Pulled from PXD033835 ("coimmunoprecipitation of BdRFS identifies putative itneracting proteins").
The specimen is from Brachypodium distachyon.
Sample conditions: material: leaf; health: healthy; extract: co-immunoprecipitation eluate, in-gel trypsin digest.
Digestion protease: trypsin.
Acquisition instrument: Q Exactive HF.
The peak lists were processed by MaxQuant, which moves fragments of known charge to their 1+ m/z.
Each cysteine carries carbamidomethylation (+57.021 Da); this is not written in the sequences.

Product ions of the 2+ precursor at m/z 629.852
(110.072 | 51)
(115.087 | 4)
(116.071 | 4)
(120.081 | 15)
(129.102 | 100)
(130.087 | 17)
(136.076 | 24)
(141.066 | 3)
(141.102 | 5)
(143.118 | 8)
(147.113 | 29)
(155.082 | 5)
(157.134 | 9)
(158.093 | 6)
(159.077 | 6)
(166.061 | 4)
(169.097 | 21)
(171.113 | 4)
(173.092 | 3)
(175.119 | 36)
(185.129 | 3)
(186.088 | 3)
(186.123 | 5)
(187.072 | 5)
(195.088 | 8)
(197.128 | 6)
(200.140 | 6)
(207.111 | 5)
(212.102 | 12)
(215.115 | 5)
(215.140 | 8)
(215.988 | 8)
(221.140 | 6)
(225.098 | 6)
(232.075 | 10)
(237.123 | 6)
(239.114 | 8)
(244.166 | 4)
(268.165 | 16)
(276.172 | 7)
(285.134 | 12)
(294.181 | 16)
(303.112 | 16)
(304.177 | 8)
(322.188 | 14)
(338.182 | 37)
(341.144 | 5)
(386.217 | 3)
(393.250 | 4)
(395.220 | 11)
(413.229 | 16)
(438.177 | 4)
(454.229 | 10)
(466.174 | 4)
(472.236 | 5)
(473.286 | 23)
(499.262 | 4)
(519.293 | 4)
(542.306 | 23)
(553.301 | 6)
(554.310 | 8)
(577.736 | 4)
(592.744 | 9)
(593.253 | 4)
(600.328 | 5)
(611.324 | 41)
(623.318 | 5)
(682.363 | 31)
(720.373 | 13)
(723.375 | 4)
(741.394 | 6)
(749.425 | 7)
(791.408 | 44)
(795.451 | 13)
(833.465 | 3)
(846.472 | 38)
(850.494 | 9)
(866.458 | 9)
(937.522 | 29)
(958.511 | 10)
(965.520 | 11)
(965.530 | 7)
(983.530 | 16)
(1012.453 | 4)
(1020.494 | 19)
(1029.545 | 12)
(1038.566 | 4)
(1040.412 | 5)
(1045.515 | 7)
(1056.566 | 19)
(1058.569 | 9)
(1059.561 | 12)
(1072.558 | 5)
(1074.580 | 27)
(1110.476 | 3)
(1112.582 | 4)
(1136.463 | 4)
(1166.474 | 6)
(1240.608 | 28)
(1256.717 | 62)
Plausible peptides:
1. KFHPGDAIVFK 99%
Monoisotopic mass: 1257.6870 Da; Intensity explained: 30%; Backbone bonds with an ion: 6 of 10; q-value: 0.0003; Residues whose order the peaks leave open: K1-F2, G5-I8
Peak labels:
147.113,y1 +K
294.181,y2 +F
393.250,y3 +V
749.425,y7
846.472,y8 +P
983.530,y9 +H
276.172,b2 +KF
413.229,b3 +H
866.458,b8
965.520,b9 +V
1112.582,b10 +F
129.102,y1-H2O
130.087,y1-NH3
395.220,b3-H2O
937.522,a9
110.072,imm(H)
120.081,imm(F)